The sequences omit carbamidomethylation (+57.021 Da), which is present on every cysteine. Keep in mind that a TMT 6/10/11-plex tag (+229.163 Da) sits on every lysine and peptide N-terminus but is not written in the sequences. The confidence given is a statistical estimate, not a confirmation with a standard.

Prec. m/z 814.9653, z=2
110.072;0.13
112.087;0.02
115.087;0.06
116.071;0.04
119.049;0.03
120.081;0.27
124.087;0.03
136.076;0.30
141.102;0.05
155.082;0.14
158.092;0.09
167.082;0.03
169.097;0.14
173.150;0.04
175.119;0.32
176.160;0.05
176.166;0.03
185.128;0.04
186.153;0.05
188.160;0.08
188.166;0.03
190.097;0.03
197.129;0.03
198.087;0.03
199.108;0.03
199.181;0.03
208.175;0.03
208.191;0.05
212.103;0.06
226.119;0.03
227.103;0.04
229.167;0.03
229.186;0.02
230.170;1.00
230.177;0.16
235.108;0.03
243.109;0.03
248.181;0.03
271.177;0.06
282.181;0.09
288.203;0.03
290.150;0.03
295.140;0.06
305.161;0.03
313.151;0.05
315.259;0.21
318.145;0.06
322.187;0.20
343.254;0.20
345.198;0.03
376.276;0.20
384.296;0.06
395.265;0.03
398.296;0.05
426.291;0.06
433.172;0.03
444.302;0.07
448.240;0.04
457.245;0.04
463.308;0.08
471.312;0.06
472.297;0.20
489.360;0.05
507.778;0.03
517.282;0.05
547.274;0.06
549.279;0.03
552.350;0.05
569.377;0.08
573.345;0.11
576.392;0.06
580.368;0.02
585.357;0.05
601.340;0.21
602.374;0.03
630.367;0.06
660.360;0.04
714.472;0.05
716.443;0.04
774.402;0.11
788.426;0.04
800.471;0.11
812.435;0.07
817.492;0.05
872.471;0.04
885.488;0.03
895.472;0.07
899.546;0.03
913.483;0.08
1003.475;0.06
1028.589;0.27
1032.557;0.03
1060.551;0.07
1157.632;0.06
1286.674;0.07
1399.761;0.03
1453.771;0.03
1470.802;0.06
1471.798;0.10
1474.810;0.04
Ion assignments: 175.119 -> y1 +R, 288.203 -> y2 +L, 569.377 -> y5 +PAI, 716.443 -> y6 +F, 817.492 -> y7 +T, 1028.589 -> y9 +PN, 1157.632 -> y10 +E, 1286.674 -> y11 +Q[Deamidated], 343.254 -> b1 +I, 472.297 -> b2 +Q[Deamidated], 601.340 -> b3 +E, 812.435 -> b5 +PN, 913.483 -> b6 +T, 1060.551 -> b7 +F, 158.092 -> y1-NH3, 271.177 -> y2-NH3, 552.350 -> y5-NH3, 800.471 -> y7-NH3, 895.472 -> b6-H2O, 315.259 -> a1, 444.302 -> a2, 573.345 -> a3, 885.488 -> a6, 1032.557 -> a7, 282.181 -> int. PAI, 295.140 -> int. PNT-H2O, 313.151 -> int. PNT, 395.265 -> int. PAIL, 112.087 -> immonium R-NH3, 120.081 -> immonium F, 230.170 -> intact tag
Putative IDs:
  IQ[Deamidated]EPNTFPAILR (firm)
Precursor error: +1.5 ppm
Matched intensity: 51%
Bond coverage: 8 of 11
Protein match: N-acetylglucosamine-6-sulfatase (GNS, P15586)
Taxon: Homo sapiens
Order taken from the database: P4-N5, P8-I10

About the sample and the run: organism=Homo sapiens. Sample conditions: run type: fraction series; material: cells; fraction: 4. Cleaved with trypsin. MS instrument: Q Exactive HF | fragmentation: HCD.